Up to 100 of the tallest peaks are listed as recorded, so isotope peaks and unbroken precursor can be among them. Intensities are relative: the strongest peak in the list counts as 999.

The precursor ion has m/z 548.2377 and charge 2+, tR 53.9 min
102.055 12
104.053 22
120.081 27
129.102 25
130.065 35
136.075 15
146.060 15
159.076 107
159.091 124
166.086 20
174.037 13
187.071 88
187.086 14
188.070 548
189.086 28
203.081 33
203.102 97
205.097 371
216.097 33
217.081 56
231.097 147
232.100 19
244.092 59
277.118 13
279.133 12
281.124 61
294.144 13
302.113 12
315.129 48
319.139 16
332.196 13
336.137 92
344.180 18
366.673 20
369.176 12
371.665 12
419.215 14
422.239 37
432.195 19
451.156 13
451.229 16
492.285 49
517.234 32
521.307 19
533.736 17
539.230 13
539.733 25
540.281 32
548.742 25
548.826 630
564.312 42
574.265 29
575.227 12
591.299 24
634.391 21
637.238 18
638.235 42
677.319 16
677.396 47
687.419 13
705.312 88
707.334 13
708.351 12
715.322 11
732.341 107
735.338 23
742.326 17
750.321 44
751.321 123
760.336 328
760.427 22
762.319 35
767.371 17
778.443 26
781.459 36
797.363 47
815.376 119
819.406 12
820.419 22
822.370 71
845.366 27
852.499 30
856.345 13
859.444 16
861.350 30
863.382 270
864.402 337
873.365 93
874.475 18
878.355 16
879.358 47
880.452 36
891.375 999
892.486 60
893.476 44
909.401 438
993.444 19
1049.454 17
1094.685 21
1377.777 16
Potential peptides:
#1 GESSRGWMW (confidence 99%)
Mods: none | Calculated monoisotopic mass: 1094.4604 Da | Precursor error: +0.4 ppm | Bonds covered: 6 of 8 | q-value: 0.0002 | From protein: Target of rapamycin complex subunit LST8 (MLST8, Q9BVC4) | Protein positions: 266-274 | Observed mass: 1094.461 Da | Order not shown by the fragments: G1-E2, G6-W7
Fragment assignments: 102.055: imm(E); 104.053: imm(M); 159.076: a2; 159.091: imm(W); 187.071: b2; 187.086: y1-H2O; 189.086: int ES-CO; 205.097: y1; 217.081: int ES; 336.137: y2; 371.665: b7-H2O++; 517.234: b5; 539.230: p-H2O++; 732.341: a7; 735.338: y5; 742.326: b7-H2O; 760.336: b7; 822.370: y6; 863.382: a8; 873.365: b8-H2O; 891.375: b8; 909.401: y7

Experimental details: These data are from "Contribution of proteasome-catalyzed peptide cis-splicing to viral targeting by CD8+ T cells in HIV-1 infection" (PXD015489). The biological material was derived from Homo sapiens. Sample details: strain: C8166; material: T cell line cells; treatment: HIV-1 IIIB infection; extract: HLA class I-bound peptides (W6/32 immunoprecipitation). Which protease was used? None; the peptides were measured undigested. Measurements were performed with Orbitrap Fusion Lumos as the instrument.